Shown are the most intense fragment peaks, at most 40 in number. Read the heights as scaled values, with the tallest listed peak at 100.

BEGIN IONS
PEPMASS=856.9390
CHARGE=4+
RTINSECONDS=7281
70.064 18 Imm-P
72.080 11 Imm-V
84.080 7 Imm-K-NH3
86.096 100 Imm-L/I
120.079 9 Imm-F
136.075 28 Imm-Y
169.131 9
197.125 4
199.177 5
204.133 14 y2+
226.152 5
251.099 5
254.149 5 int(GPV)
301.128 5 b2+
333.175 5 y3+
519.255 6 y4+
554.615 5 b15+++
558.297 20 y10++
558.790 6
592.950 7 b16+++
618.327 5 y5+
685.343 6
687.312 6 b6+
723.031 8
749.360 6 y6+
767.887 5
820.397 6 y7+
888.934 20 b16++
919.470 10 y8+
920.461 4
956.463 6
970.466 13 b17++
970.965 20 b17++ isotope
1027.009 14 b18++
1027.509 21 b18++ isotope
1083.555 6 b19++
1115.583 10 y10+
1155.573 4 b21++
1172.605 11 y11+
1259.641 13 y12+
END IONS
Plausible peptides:
1. HYADLSAKPFFN[+0.9840]GLVDYIISGPVVAMVWEGK	strong, 85%
Elemental formula: C162H238N36O44S | Calculated mass: 3423.7213 Da | Explained intensity: 86% | Backbone bonds with an ion: 16 of 30 | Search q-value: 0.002 | Protein: Nucleoside diphosphate kinase (L484_001634, W9SL33)

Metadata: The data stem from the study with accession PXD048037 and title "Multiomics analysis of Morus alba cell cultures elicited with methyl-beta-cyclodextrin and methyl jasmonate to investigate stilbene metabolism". This one is from Morus alba. Recorded for this sample: material: suspension culture cells; extract: total protein, phenol extraction, tryptic digest. Digestion enzyme: trypsin. These are CID spectra acquired on 6550 iFunnel Q-TOF LC/MS.